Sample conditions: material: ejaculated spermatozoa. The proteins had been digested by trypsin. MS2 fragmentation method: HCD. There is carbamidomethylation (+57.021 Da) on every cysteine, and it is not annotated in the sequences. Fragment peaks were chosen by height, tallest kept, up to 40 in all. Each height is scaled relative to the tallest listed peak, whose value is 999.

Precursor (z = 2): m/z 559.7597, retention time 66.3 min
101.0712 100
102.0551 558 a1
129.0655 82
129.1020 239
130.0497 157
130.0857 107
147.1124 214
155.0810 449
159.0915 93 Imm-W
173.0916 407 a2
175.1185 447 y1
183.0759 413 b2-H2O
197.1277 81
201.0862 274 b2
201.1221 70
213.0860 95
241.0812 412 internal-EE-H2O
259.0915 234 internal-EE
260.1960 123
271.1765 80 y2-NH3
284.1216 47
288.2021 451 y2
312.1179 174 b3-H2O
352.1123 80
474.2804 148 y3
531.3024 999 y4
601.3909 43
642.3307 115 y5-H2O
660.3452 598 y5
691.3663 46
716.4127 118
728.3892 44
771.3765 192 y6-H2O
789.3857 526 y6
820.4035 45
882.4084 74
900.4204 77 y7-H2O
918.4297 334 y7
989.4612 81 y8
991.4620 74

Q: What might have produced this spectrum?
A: EAEEEGWLR
ID confidence: 99%
Other candidates: none